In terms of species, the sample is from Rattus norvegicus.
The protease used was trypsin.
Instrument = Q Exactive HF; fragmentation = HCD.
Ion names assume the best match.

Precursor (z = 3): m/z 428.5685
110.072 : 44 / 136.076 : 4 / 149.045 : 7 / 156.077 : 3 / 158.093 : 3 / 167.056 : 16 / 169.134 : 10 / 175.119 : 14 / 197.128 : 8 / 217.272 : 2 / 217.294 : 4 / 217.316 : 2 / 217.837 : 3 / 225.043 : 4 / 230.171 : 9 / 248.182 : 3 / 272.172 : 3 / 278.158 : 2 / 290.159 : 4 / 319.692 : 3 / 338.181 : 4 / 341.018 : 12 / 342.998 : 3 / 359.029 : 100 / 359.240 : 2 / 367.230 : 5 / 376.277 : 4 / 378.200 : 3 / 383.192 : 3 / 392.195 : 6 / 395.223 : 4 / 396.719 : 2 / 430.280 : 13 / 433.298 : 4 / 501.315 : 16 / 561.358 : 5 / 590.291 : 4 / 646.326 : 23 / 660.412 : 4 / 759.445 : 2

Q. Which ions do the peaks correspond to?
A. 175.119 y1+, 359.240 y3+, 430.280 y4+, 501.315 y5+, 319.692 y6++, 646.326 b4+, 392.195 b5++, 158.093 y1-NH3+, 383.192 b5-H2O++, 110.072 immonium H, 230.171 cleaved tag

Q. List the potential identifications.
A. (+229.16)-EATDHAAALR 99%

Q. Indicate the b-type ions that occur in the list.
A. b4 and b5.

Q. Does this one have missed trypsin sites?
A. The peptide contains none.

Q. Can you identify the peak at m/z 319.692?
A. m/z 319.692 corresponds to y6++, i.e. the last 6 residues (HAAALR), charge 2+.

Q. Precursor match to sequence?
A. m/z calculated: 428.5684. Resulting error: +0.3 ppm.